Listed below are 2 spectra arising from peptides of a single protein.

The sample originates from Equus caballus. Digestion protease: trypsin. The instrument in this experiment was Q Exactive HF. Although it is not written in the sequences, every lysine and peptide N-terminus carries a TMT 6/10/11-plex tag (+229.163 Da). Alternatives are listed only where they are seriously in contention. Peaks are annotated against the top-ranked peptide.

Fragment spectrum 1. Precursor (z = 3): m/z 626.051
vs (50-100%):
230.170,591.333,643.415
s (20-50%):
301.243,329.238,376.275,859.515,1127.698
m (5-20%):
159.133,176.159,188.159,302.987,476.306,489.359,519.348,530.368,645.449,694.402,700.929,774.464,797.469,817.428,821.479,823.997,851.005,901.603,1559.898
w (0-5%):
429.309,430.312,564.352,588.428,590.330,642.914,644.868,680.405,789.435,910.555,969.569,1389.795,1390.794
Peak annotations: 376.275: y1+ | 489.359: y2+ | 588.428: y3+ | 645.449: y4+ | 530.368: y6++ | 643.415: y8++ | 700.929: y9++ | 774.464: y10++ | 329.238: b1+ | 476.306: b2+ | 591.333: b3+ | 817.428: b5+ | 644.868: b8++ | 694.402: b9++ | 301.243: a1+ | 789.435: a5+ | 797.469: internal-PEGKGV | 230.170: intact tag
Potential peptides: {"VFDPEGKGVLK": "99%"}

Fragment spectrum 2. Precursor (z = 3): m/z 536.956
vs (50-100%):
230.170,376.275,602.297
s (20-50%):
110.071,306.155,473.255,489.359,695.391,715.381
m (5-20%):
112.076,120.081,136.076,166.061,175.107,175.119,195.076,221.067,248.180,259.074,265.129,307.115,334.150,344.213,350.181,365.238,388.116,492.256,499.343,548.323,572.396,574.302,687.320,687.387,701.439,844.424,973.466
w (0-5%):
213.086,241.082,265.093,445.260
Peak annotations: 376.275: y1+ | 489.359: y2+ | 344.213: b1+ | 473.255: b2+ | 602.297: b3+ | 715.381: b4+ | 844.424: b5+ | 973.466: b6+ | 572.396: y3-CH4SO+ | 701.439: y4-CH4SO+ | 445.260: a2+ | 574.302: a3+ | 687.387: a4+ | 230.170: intact tag
Potential peptides: {"NEEIEEM[Oxidation]LK": "99%"}

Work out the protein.
Myosin light chain 2 (MYL2, A0A3Q2HCS5).

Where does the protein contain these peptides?
NEEIEEMLK (48-56), VFDPEGKGVLK (90-100).

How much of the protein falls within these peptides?
Covered residues: 20/151 (13%).